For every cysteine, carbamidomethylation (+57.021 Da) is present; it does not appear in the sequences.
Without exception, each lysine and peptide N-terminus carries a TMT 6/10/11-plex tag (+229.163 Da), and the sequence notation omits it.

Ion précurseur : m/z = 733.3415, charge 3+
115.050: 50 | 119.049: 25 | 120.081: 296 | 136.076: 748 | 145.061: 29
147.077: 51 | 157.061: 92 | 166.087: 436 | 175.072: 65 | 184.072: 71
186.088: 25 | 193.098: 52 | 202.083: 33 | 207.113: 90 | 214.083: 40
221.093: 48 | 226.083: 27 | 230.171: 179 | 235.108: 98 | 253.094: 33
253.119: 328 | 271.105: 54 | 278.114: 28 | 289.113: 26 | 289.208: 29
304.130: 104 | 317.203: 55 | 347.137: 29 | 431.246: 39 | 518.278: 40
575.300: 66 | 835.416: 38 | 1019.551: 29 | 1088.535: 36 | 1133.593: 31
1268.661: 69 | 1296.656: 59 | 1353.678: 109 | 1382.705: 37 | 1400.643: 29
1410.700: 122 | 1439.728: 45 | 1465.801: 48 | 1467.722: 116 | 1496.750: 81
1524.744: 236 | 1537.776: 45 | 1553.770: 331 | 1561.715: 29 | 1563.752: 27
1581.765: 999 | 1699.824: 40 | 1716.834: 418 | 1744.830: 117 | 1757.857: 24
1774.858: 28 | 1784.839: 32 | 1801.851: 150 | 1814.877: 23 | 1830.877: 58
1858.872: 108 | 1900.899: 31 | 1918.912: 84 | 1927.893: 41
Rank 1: SSPTEGCNDAFVEVGM(ox)PR
Match probability: 0.60
Close rivals: other, probability 0.40
Fragment annotation:
120.08: F immonium
230.17: cleaved tag
289.21: a1
317.20: b1
575.30: y5

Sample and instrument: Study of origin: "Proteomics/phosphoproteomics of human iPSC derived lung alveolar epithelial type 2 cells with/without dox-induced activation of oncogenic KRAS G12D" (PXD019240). Organism(s): Homo sapiens. Sample conditions: strain: iPSC line with NKX2-1 GFP and SFTPC tdTomato reporters; material: iPSC-derived alveolar epithelial type 2 cells; genotype: doxycycline-inducible KRAS G12D in AAVS1; extract: whole proteome; tmt mix: doxycycline vs vehicle. The proteins were cleaved with trypsin. Recorded on Q Exactive HF-X. These are deconvoluted peaks, so an ion of higher charge, the precursor included, can appear at its 1+ m/z.